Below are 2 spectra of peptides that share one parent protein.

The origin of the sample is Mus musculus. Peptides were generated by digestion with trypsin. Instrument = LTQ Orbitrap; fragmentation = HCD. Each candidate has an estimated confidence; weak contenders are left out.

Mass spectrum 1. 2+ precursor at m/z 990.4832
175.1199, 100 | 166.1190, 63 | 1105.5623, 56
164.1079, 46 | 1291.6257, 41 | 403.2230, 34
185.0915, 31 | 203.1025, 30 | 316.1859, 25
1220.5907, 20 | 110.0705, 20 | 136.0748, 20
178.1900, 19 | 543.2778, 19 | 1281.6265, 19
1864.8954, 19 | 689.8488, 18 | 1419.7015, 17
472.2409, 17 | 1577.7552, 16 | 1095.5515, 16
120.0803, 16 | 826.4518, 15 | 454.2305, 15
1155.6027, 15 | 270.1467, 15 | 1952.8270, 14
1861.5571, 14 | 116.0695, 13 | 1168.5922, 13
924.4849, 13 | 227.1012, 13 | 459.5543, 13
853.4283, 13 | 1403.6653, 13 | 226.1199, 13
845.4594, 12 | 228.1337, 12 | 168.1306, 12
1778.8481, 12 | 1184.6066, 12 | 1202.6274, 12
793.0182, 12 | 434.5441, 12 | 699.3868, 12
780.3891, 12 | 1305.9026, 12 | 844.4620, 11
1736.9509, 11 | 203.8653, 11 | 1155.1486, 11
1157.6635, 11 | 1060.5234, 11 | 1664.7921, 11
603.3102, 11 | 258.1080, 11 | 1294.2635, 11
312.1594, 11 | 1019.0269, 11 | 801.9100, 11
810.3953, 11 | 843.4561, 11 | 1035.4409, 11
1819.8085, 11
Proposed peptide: (+28.03)-SSLSSAQADFNQLAELDR
Chance of being right: 0.90
Ion assignments: 116.0695 -> b1 | 120.0803 -> Imm-F | 175.1199 -> y1 | 185.0915 -> b2-18 | 203.1025 -> b2 | 316.1859 -> b3 | 403.2230 -> b4 | 472.2409 -> b5-18 | 543.2778 -> b6-18 | 603.3102 -> y5 | 780.3891 -> y14-18^2 | 826.4518 -> y7-18 | 844.4620 -> y7 | 845.4594 -> y7+i | 1105.5623 -> y9 | 1220.5907 -> y10 | 1291.6257 -> y11 | 1419.7015 -> y12 | 1577.7552 -> b15 | 1664.7921 -> y15 | 1864.8954 -> y17

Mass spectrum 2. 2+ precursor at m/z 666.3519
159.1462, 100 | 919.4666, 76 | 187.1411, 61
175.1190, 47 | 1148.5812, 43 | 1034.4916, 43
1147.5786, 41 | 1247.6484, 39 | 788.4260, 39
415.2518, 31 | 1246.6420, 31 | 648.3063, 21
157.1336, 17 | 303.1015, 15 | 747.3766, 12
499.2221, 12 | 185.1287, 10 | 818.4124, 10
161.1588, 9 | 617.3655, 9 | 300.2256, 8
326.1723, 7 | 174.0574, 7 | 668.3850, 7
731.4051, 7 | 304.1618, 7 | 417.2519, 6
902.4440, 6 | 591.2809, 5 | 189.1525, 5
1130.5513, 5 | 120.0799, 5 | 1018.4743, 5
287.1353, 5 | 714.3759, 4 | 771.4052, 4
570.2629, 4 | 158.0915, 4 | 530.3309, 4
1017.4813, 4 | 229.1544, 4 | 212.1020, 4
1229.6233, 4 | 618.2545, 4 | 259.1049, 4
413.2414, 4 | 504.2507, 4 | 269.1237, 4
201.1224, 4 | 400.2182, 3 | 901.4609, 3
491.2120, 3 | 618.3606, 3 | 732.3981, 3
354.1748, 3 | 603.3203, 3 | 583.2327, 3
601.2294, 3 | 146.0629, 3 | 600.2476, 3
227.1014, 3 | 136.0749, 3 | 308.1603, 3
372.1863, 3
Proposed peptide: (+28.03)-GVIDMGNSLIER
Chance of being right: 0.90
Ion assignments: 157.1336 -> a2 | 158.0915 -> y1-17 | 175.1190 -> y1 | 185.1287 -> b2 | 201.1224 -> int. SL | 259.1049 -> int. GNS | 287.1353 -> y2-17 | 304.1618 -> y2 | 372.1863 -> int. GNSL | 400.2182 -> y3-17 | 413.2414 -> b4 | 530.3309 -> y4 | 617.3655 -> y5 | 714.3759 -> y6-17 | 731.4051 -> y6 | 771.4052 -> y7-17 | 788.4260 -> y7 | 901.4609 -> y8-18 | 902.4440 -> y8-17 | 919.4666 -> y8 | 1034.4916 -> y9 | 1130.5513 -> y10-17 | 1147.5786 -> y10 | 1148.5812 -> y10+i | 1229.6233 -> y11-17 | 1246.6420 -> y11 | 1247.6484 -> y11+i

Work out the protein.
Spectrin alpha chain, non-erythrocytic 1 (Sptan1, P16546).